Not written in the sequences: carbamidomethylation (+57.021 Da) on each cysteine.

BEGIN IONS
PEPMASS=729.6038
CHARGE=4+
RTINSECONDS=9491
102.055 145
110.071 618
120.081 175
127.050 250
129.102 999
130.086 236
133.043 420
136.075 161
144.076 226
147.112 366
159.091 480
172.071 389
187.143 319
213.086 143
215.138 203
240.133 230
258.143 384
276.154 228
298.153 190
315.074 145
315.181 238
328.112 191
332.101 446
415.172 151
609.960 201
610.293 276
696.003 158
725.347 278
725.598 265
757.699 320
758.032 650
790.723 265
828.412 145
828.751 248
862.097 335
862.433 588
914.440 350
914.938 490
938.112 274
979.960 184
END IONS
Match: NGCTLVWKEPDDDGGIEINHYIIEK
Estimated probability: 90%
Modifications: only the fixed ones
Error: +1.8 ppm
Share of listed intensity explained: 88%
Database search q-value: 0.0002
From protein: non-specific serine/threonine protein kinase (bma-unc-22, A0A0K0JSP5)
Position in protein: 2981-3005
Matched peaks:
mz,ion
102.055,imm(E)
110.071,imm(H)
129.102,y1-H2O+
130.086,y1-NH3+
133.043,imm(C(cam))
136.075,imm(Y)
144.076,a2+
147.112,y1+
159.091,imm(W)
172.071,b2+
187.143,int(TL-CO)
213.086,int(PD)
215.138,int(TL)
258.143,y2-H2O+
276.154,y2+
315.074,b3-NH3+
315.181,int(WK)
328.112,int(PDD)
332.101,b3+
415.172,int(NHY)
609.960,y16+++
610.293,y16+++ isotope
725.347,prec-NH3++++
725.598,prec-NH3++++ isotope
757.699,y19+++
758.032,y19+++ isotope
790.723,y20+++
828.412,y21+++
828.751,y21+++ isotope
862.097,y22+++
862.433,y22+++ isotope
914.440,y16++
914.938,y16++ isotope

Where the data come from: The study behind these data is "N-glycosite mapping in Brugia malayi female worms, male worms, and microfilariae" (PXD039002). The biological source of the sample is Brugia malayi. Proteins were subjected to digestion with trypsin. The instrument was Q Exactive.